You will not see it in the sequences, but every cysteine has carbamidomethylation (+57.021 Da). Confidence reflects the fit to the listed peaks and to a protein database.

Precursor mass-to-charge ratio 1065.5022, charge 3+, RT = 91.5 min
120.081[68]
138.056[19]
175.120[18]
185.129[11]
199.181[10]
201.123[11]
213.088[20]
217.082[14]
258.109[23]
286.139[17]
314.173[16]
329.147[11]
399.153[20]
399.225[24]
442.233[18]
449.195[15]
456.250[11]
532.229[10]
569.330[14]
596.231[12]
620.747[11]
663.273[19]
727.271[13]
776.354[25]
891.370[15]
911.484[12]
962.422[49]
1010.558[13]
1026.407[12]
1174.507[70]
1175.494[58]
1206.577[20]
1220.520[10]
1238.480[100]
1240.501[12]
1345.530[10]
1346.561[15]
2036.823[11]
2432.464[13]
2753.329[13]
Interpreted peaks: y1 +R = 175.120, y3 +NC = 449.195, y4 +M[Oxidation] = 596.231, y5 +M = 727.271, b2 +LA = 185.129, b3 +E = 314.173, b4 +Q = 442.233, b9 = 911.484, b10 +V = 1010.558, y4-CH4SO = 532.229, y5-CH4SO = 663.273, y6-CH4SO = 776.354, y8-CH4SO = 962.422, y10-CH4SO = 1174.507, internal GLD = 286.139, internal AEQ = 329.147, internal PDAD = 399.153, internal LGLD = 399.225, imm(F) = 120.081
Plausible peptides: {"LAEQLGLDAVIISEEGFGNPDADLMM[Oxidation]NCR": "high"}
Modifications: oxidation on M26
Molecular formula: C134H216N36O48S3
Matched intensity: 51%
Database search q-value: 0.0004

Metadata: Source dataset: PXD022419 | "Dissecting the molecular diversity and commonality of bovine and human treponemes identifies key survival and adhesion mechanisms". Sample conditions: organism: Treponema sp. T19; material: cell pellet. Digestion: trypsin. The instrument used was Q Exactive.